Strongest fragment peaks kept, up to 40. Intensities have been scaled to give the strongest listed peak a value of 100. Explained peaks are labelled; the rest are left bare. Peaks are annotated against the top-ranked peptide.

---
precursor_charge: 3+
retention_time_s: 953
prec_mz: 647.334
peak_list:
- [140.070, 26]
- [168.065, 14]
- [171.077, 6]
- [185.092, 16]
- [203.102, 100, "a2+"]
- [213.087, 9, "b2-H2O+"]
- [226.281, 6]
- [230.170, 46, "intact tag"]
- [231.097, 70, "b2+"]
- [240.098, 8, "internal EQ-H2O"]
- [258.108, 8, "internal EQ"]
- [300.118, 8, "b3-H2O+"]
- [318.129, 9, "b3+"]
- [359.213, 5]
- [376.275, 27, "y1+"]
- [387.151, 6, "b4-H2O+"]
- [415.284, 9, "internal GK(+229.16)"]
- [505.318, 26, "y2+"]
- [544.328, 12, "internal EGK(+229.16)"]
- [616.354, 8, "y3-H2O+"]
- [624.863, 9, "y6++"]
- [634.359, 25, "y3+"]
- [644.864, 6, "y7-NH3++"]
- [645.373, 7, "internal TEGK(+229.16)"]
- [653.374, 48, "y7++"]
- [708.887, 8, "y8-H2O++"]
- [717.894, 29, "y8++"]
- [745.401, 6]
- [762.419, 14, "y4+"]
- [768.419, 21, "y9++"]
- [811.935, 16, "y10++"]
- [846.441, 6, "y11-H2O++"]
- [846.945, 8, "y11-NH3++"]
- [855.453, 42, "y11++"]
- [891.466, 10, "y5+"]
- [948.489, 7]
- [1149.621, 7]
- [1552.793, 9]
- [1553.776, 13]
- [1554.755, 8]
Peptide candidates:
#1 TESSTEGK(+229.16)EQEEK(+229.16) (0.99)
Modifications: a TMT 6/10/11-plex tag on K8 and a TMT 6/10/11-plex tag on K13 | Molecular formula: C74[13C]8H136N18[15N]2O33 | Calculated monoisotopic mass: 1938.9788 Da | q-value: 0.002 | Order not shown by the fragments: T1-E2

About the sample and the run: Sample organism: Homo sapiens. The sample: strain: SaOS-2; material: osteosarcoma cells; tmt mix: MST4 overexpression and empty vector control, three replicates each. The sample was digested using trypsin. The instrument was Orbitrap Fusion, and the fragmentation method was HCD.